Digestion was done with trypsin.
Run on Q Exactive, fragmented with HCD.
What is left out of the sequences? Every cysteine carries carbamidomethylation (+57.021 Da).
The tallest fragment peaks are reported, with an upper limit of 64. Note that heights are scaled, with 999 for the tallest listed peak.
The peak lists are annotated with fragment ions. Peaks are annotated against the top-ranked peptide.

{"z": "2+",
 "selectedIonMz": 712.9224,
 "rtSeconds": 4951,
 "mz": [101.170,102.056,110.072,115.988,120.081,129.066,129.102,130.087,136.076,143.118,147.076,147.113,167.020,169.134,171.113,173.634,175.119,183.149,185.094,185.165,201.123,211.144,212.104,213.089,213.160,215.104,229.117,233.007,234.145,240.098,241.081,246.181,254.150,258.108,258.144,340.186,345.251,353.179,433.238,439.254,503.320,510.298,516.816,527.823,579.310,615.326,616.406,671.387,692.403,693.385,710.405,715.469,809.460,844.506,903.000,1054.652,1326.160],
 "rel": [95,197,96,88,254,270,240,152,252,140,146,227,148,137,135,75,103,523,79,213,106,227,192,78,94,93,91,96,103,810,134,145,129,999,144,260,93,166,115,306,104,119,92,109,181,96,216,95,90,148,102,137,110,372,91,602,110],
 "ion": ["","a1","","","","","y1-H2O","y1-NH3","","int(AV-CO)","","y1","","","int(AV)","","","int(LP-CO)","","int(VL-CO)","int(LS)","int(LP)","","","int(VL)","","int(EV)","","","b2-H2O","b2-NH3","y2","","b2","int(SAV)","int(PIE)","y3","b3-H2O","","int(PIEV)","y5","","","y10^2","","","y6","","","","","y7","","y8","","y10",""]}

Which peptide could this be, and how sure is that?
EQLPIEVLSAVVK
P(correct): 0.99

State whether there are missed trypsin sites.
No missed sites.

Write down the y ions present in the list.
y1, y2, y3, y5, y6, y7, y8 and y10.

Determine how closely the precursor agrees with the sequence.
+1.1 ppm, based on a calculated m/z of 712.9216.

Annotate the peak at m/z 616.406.
The identity of the m/z 616.406 peak is y6: the last 6 residues (LSAVVK), charge 1+.